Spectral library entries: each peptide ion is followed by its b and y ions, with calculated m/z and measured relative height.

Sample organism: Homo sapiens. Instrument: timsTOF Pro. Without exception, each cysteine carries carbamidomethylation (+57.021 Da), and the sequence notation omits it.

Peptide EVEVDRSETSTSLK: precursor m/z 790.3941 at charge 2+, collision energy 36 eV
347.229 25 y3
358.161 100 b3
535.309 47 y5
636.356 57 y6
1045.480 29 b9
1123.559 24 y10
1320.591 32 b12

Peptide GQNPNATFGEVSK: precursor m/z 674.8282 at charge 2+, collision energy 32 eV
300.130 100 b3
333.213 89 y3
397.183 61 b4
511.226 48 b5
519.277 38 y5
582.263 30 b6
666.346 55 y6
767.393 33 y7
838.430 5 y8
952.473 25 y9
1049.526 27 y10
1115.512 30 b11
1163.569 34 y11

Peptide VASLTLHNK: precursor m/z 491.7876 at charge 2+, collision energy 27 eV
258.145 100 b3
371.229 40 b4
398.215 28 y3
511.299 54 y4
612.346 27 y5
725.430 47 y6
812.462 41 y7
883.500 45 y8

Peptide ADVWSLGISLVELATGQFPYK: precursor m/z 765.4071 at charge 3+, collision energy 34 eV
286.140 39 b3
456.235 56 y8++
472.219 42 b4
554.297 34 y4
559.251 33 b5
672.335 24 b6
729.357 75 b7
739.377 35 y6
840.425 23 y7
911.462 100 y8
1024.546 12 y9

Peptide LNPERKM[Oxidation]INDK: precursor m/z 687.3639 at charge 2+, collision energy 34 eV
228.134 44 b2
262.140 48 y2
636.302 100 y5
885.461 38 b7
1049.541 20 y8
1112.588 41 b9
1146.594 20 y9
1260.636 14 y10

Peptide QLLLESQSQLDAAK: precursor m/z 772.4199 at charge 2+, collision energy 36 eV
218.150 34 y2
242.150 100 b2
289.187 60 y3
355.234 36 b3
404.214 53 y4
468.318 23 b4
517.298 41 y5
597.361 43 b5
645.357 12 y6
684.393 25 b6
732.389 34 y7
812.451 26 b7
860.447 14 y8
899.483 20 b8
947.479 69 y9
1076.522 61 y10
1189.606 38 y11
1255.653 25 b11
1302.690 21 y12

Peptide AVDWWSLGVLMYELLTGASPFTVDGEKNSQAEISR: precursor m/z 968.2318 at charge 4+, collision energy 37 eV
581.297 47 y10++
915.436 60 b8
932.955 57 y17++
968.474 100 y18++
1161.586 25 y10
1218.607 19 y11
1258.629 10 b11

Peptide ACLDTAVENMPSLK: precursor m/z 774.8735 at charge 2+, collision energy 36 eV
232.075 65 b2
260.197 53 y2
345.159 21 b3
347.229 38 y3
444.282 75 y4
460.186 88 b4
561.234 63 b5
575.322 38 y5
632.271 35 b6
689.365 49 y6
731.339 31 b7
818.408 100 y7
860.382 26 b8
917.476 54 y8
974.425 4 b9
988.513 45 y9
1089.561 76 y10
1105.465 20 b10
1204.588 46 y11
1317.672 32 y12

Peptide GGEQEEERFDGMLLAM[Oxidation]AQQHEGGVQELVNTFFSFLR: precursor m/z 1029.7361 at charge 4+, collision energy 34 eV
288.203 84 y2
435.271 57 y3
516.269 77 y8++
522.303 74 y4
565.803 100 y9++
622.345 54 y10++
669.372 65 y5
739.814 55 b13++
800.430 20 y13++
816.440 23 y6
831.875 56 b15++
905.393 56 b16++
915.380 74 b8
917.488 26 y7
940.911 50 b17++
1004.941 21 b18++
1031.531 46 y8
1130.599 22 y9
1137.499 58 b20++
1227.597 39 y21++
1365.538 25 b12
1372.726 32 y11

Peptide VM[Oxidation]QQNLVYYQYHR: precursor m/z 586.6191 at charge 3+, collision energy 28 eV
247.111 34 b2
383.685 100 y5++
465.217 39 y6++
475.241 20 y3
503.228 46 b4
514.751 27 y7++
571.293 51 y8++
603.300 50 y4
617.271 89 b5
628.315 62 y9++
730.355 40 b6
756.373 58 y11++
766.363 75 y5
829.424 38 b7
829.891 52 y12++
929.426 23 y6
992.487 5 b8
1028.495 5 y7

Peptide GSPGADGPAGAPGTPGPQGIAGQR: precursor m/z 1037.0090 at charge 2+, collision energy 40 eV
431.236 100 y4
485.199 46 b6
710.310 65 b9
838.369 74 b11
980.527 92 y10
1138.596 100 y12
1235.649 43 y13

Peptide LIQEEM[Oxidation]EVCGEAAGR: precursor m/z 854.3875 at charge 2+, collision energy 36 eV
303.178 100 y3
355.234 88 b3
484.277 55 b4
560.279 82 y6
613.319 91 b5
720.309 73 y7
760.355 16 b6
819.378 33 y8
1148.496 17 b9